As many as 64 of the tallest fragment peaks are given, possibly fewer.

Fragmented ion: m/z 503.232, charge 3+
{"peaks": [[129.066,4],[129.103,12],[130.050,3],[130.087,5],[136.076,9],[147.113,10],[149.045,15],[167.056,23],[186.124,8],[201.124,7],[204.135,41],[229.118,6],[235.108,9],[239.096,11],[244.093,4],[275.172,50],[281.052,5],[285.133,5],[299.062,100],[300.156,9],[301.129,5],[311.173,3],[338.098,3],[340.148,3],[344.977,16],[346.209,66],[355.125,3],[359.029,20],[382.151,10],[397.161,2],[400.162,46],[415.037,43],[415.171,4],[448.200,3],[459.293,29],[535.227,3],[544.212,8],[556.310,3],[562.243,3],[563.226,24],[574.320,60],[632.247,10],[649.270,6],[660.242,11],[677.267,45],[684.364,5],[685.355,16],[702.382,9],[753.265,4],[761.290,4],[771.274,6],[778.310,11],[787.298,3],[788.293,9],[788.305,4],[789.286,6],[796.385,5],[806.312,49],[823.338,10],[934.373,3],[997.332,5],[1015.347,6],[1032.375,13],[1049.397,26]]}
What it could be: {"DFHYNEQDLAAGK": "99%"}
Modified residues: none | Calculated monoisotopic mass: 1506.6739 Da | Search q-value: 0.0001 | Protein match: V-type proton ATPase subunit C (LOC113503154, A0A7E5WKY2) | Residues: 249-261 | Protein's organism: Trichoplusia ni | Residues whose order the peaks leave open: D1-H3
Interpreted peaks:
AG internal: 129.066
y1-H2O: 129.103
y1-NH3: 130.087
Imm-Y: 136.076
y1: 147.113
y2-H2O: 186.124
DL-CO internal: 201.124
y2: 204.135
DL internal: 229.118
a2: 235.108
NE internal: 244.093
y3: 275.172
FH internal: 285.133
DLA internal: 300.156
HY internal: 301.129
y4: 346.209
b3-H2O: 382.151
b3: 400.162
HYN internal: 415.171
FHY internal: 448.200
y5: 459.293
a4: 535.227
HYNE internal: 544.212
y6-H2O: 556.310
FHYN internal: 562.243
b4: 563.226
y6: 574.320
a5: 649.270
b5-NH3: 660.242
b5: 677.267
y7-H2O: 684.364
y7-NH3: 685.355
y7: 702.382
b6-H2O: 788.305
b6-NH3: 789.286
b6: 806.312
b7: 934.373
b8-NH3: 1032.375
b8: 1049.397

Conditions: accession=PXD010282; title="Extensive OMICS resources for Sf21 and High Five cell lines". The study covers Spodoptera frugiperda and Trichoplusia ni. Recorded for this sample: strain: High Five; material: cells; extract: tryptic peptides, high pH reversed-phase prefractionated; method: MaxQuant Andromeda peak list, HCD FTMS. Digestion was done with trypsin. Fragment m/z values are singly charged equivalents where a charge could be assigned, and as recorded otherwise.